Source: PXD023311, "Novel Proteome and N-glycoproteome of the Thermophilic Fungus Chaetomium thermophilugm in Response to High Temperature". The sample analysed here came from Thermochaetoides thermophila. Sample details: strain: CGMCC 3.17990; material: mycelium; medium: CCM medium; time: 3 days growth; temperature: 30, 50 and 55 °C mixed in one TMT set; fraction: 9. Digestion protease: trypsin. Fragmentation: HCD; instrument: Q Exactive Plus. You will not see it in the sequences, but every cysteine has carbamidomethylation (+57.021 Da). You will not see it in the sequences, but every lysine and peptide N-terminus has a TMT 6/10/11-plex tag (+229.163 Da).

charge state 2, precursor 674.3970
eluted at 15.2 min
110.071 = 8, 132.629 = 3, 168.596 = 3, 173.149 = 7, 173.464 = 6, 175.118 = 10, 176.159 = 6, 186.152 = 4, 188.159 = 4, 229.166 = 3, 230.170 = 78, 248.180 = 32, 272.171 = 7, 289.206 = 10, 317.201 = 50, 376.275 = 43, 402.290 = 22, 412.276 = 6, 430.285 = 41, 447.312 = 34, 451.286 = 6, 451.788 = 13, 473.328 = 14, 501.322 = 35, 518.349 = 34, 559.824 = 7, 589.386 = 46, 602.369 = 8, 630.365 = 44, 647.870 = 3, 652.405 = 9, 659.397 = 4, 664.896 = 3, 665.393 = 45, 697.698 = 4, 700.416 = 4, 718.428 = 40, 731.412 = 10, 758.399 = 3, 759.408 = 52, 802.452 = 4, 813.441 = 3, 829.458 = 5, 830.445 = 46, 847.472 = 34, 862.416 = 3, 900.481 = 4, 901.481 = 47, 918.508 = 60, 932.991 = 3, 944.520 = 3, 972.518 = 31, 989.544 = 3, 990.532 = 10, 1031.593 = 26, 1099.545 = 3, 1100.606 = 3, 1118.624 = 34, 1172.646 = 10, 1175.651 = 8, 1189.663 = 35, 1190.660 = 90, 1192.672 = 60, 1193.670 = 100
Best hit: SIAEEAAAK, 0.99
Modified residues: only the fixed ones; Chemical formula: C53[13C]8H104N12[15N]2O19; Monoisotopic mass: 1346.7811 Da; Precursor error: -1.2 ppm; Measured neutral mass: 1346.779 Da
Peak labels: 230.170 intact tag | 289.206 a1+ | 317.201 b1+ | 376.275 y1+ | 402.290 a2+ | 412.276 b2-H2O+ | 430.285 b2+ | 447.312 y2+ | 473.328 a3+ | 501.322 b3+ | 518.349 y3+ | 589.386 y4+ | 602.369 a4+ | 630.365 b4+ | 665.393 p-H2O++ | 700.416 y5-H2O+ | 718.428 y5+ | 731.412 a5+ | 759.408 b5+ | 802.452 a6+ | 829.458 y6-H2O+ | 830.445 b6+ | 847.472 y6+ | 901.481 b7+ | 918.508 y7+ | 944.520 a8+ | 972.518 b8+ | 1031.593 y8+